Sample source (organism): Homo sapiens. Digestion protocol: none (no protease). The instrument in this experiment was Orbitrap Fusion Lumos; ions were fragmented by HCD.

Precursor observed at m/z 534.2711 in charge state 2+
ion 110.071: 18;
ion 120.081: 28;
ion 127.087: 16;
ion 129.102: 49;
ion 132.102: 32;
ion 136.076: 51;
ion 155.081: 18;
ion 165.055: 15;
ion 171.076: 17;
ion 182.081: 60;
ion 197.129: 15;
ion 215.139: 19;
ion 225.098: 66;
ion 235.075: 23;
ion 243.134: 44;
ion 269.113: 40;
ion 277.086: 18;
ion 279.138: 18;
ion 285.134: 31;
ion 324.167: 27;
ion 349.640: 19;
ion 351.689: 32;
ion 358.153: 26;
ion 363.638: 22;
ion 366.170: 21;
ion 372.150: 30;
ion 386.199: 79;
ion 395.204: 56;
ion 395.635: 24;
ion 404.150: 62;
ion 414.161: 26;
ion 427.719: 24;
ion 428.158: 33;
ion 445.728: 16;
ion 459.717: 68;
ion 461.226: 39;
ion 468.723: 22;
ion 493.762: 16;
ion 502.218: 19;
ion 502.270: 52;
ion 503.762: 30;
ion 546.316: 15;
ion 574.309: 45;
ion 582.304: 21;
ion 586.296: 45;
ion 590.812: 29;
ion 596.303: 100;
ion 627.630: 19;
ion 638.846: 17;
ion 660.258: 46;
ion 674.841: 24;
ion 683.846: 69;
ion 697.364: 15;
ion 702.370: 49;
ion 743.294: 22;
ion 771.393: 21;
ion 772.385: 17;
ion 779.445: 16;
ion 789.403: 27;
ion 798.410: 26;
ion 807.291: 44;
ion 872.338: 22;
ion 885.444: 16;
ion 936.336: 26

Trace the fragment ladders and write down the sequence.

Precursor neutral mass is 1066.528 Da (m/z 534.2711, charge state 2+).

y-ion series, C-terminus onward, starting at 19.018 (water plus a proton):
y1 132.102: +113.084 = L/I
y2 279.138: +147.036 = M(+15.99)
y3 366.170: +87.032 = S
MH+ - last y ion: 701.36 = a stretch that the mass alone does not identify

For the b series, read from the N-terminus and start from a proton (1.007):
b2 225.098: +224.091 = a mass that would fit H + S
b3 324.167: +99.069 = V
b4 461.226: +137.059 = H
b5 574.309: +113.083 = L/I
b6 702.370: +128.061 = Q
b7 789.403: +87.033 = S
Difference between MH+ less water and the last b ion: 260.12 = a mass that would fit L/I + M(+15.99), or P + Y

Reading, N- to C-terminus: <gap 224.091>VHLQSM(+15.99)L (unresolved stretches are given as masses). Any L could be I.

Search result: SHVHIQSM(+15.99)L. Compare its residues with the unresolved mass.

224.091 Da is SH, whose residues add up to 224.091.
Its calculated mass is 1066.523 Da, and the precursor gives 1066.528.

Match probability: 99%
Ions assigned:
  110.071 immonium H
  132.102 y(1)
  215.139 y(2)-CH4SO
  225.098 b(2)
  279.138 y(2)
  324.167 b(3)
  351.689 b(6)++
  366.170 y(3)
  386.199 b(7)-H2O++
  395.204 b(7)++
  459.717 b(8)-H2O++
  461.226 b(4)
  468.723 b(8)++
  502.270 precursor-CH4SO++
  546.316 a(5)
  574.309 b(5)
  702.370 b(6)
  771.393 b(7)-H2O
  779.445 y(7)-CH4SO
  789.403 b(7)